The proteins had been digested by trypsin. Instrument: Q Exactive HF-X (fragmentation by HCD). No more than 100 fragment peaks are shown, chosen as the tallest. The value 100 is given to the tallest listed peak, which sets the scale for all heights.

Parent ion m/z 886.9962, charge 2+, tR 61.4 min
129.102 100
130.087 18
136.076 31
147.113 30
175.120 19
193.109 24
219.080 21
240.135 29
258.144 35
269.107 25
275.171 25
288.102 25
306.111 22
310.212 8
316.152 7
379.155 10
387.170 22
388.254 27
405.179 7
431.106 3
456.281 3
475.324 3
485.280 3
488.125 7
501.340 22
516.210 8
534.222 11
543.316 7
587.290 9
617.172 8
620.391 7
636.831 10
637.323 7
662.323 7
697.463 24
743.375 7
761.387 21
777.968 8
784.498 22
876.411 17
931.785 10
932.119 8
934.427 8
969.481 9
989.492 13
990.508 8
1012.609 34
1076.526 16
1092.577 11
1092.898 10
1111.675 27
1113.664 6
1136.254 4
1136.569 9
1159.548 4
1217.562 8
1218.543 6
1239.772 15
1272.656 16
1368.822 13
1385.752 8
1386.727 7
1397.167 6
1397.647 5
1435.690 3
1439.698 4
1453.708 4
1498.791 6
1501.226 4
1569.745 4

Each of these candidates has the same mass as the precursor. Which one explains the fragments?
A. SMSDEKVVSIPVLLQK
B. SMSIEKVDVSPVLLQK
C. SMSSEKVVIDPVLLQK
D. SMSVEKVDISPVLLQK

SMSVEKVDISPVLLQK (D).

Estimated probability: 99%
Fragment annotation: 129.102 y_1-H2O; 258.144 y_2-NH3; 1012.609 y_9; 147.113 y_1; 1111.675 y_10; 388.254 y_3; 275.171 y_2; 288.102 b_3-H2O; 697.463 y_6; 387.170 b_4-H2O; 501.340 y_4; 306.111 b_3; 784.498 y_7; 219.080 b_2; 761.387 b_7; 130.087 y_1-NH3; 876.411 b_8; 1076.526 b_10; 1272.656 b_12; 1239.772 y_11; 1368.822 y_12; 989.492 b_9; 534.222 b_5; 636.831 b_12++; 587.290 b_11++; 1385.752 b_13; 777.968 y_14++; 310.212 int(PVL); 516.210 b_5-H2O; 316.152 int(SVE); 743.375 b_7-H2O; 662.323 b_6; 405.179 b_4; 620.391 y_11++; 1498.791 b_14; 456.281 int(VEKV)